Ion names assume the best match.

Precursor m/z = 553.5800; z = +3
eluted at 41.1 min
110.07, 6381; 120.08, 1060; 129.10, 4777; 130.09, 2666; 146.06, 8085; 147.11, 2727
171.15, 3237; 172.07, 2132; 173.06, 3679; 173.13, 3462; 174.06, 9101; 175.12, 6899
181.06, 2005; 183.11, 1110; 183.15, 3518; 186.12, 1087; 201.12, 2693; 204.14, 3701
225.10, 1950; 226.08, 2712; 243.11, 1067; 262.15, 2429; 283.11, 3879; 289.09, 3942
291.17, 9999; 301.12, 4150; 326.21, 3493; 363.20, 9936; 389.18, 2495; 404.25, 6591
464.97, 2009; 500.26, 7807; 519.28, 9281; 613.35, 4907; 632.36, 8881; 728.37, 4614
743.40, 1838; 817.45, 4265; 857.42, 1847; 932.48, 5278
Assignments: 110.07 [imm. H], 175.12 [y1], 262.15 [y2], 363.20 [y3], 500.26 [y4], 613.35 [y5], 728.37 [y6], 857.42 [y7]
Top candidate: (+43.01)-N(+0.98)C(+57.02)PIC(+57.02)LEDIHTSR
Match probability: 0.95
Calculated mass: 1657.7188 Da | Precursor mass error: -0.4 ppm | Bonds covered: 7 of 12 | Observed mass: 1657.718 Da | Order not fixed by the main ion series: N1-L6

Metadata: Species: Homo sapiens. Precursors were fragmented using HCD.